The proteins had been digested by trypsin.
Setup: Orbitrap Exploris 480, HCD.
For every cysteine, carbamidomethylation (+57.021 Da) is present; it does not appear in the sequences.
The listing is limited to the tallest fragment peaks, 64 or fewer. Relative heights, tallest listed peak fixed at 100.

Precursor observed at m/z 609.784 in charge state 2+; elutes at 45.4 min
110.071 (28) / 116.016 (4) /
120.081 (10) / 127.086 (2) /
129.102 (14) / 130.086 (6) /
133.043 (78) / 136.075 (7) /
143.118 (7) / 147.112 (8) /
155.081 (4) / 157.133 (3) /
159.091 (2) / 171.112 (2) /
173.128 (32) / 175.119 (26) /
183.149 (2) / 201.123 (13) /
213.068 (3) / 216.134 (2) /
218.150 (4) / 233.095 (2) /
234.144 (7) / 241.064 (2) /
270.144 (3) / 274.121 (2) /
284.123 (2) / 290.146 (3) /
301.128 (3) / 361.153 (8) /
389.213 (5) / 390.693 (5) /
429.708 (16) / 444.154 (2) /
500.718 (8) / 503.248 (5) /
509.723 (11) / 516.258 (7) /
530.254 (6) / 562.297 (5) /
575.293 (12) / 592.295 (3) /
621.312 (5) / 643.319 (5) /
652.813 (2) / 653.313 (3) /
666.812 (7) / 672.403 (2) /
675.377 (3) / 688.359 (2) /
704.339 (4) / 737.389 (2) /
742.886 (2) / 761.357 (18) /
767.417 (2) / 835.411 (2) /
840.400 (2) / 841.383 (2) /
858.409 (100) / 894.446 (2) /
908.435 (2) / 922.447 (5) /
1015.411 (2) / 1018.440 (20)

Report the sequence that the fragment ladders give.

Converting the precursor at m/z 609.784 (2+) to neutral mass gives 1217.553 Da.

y ladder as read from the C-terminus, with water plus a proton (19.018) as the base:
y1 175.119: +156.101 = R
y2 290.146: +115.027 = D
y3 389.213: +99.067 = V
y4 575.293: +186.080 = W
y5 704.339: +129.046 = E
y6 761.357: +57.018 = G
y7 858.409: +97.052 = P
y8 1018.440: +160.031 = C(+57.02)
Whole peptide (MH+) minus the last y ion: 200.12 = a gap consistent with L/I + S, or T + V

b-ion ladder, read starting at the N-terminus, from a single proton (1.007):
b2 201.123: +200.116 = a gap consistent with L/I + S, or T + V
b3 361.153: +160.030 = C(+57.02)

That gives [200.116]CPGEWVDR; these steps do not settle the rest.

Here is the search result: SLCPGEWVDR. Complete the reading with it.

The gap of 200.116 is SL, calculated 200.116.
Peptide mass: 1217.550 Da (calculated).

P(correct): 99%
Ions assigned: internal PG-CO = 127.086; C(cam) immonium = 133.043; internal PG = 155.081; W immonium = 159.091; a2+ = 173.128; y1+ = 175.119; b2+ = 201.123; internal LC = 274.121; internal PGE = 284.123; y2+ = 290.146; b3+ = 361.153; y3+ = 389.213; y7++ = 429.708; internal CPGE = 444.154; y8-H2O++ = 500.718; y8++ = 509.723; y4+ = 575.293; y5+ = 704.339; y6+ = 761.357; y7-H2O+ = 840.400; y7-NH3+ = 841.383; y7+ = 858.409; y8+ = 1018.440